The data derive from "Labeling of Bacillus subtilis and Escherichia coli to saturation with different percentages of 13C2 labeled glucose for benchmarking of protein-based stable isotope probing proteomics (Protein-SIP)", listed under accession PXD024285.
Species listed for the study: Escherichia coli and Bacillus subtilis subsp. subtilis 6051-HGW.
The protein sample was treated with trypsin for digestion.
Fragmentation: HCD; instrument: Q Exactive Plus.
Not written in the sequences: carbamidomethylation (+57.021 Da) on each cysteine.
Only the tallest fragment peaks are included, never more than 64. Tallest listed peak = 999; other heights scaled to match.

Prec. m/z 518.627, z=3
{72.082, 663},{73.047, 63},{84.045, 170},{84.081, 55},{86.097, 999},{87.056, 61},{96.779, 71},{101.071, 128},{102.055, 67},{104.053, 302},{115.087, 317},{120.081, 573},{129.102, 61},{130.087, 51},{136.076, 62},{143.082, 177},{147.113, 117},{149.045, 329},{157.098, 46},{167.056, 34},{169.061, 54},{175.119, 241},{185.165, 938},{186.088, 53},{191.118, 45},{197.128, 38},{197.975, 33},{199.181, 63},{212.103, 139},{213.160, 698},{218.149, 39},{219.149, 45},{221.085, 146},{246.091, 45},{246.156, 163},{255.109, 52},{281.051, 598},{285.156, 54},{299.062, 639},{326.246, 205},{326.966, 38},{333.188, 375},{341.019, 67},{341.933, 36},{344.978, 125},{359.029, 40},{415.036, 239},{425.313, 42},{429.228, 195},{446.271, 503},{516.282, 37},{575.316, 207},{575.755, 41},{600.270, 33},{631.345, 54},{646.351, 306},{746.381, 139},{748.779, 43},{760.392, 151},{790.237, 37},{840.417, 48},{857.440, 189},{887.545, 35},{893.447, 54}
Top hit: VLLVGQSPNAELSAR
Confidence in the match: 99%
Not ruled out: none
PTMs: none; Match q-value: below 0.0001; Precursor neutral mass: 1552.859 Da
Fragment ions:
{72.082, 663} [Imm-V],{73.047, 63} [unassigned],{84.045, 170} [Imm-E-H2O],{84.081, 55} [unassigned],{86.097, 999} [Imm-L/I],{87.056, 61} [Imm-N],{96.779, 71} [unassigned],{101.071, 128} [Imm-Q],{102.055, 67} [Imm-E],{104.053, 302} [unassigned],{115.087, 317} [unassigned],{120.081, 573} [unassigned],{129.102, 61} [internal VG-CO],{130.087, 51} [unassigned],{136.076, 62} [unassigned],{143.082, 177} [unassigned],{147.113, 117} [unassigned],{149.045, 329} [unassigned],{157.098, 46} [internal VG],{167.056, 34} [unassigned],{169.061, 54} [unassigned],{175.119, 241} [y1],{185.165, 938} [a2],{186.088, 53} [internal GQ],{191.118, 45} [unassigned],{197.128, 38} [unassigned],{197.975, 33} [unassigned],{199.181, 63} [unassigned],{212.103, 139} [internal PN],{213.160, 698} [b2],{218.149, 39} [unassigned],{219.149, 45} [unassigned],{221.085, 146} [unassigned],{246.091, 45} [unassigned],{246.156, 163} [y2],{255.109, 52} [unassigned],{281.051, 598} [unassigned],{285.156, 54} [internal VGQ],{299.062, 639} [unassigned],{326.246, 205} [b3],{326.966, 38} [unassigned],{333.188, 375} [y3],{341.019, 67} [unassigned],{341.933, 36} [unassigned],{344.978, 125} [unassigned],{359.029, 40} [unassigned],{415.036, 239} [unassigned],{425.313, 42} [b4],{429.228, 195} [y8²⁺],{446.271, 503} [y4],{516.282, 37} [unassigned],{575.316, 207} [y5],{575.755, 41} [unassigned],{600.270, 33} [unassigned],{631.345, 54} [unassigned],{646.351, 306} [y6],{746.381, 139} [unassigned],{748.779, 43} [unassigned],{760.392, 151} [y7],{790.237, 37} [unassigned],{840.417, 48} [y8-NH3],{857.440, 189} [y8],{887.545, 35} [unassigned],{893.447, 54} [unassigned]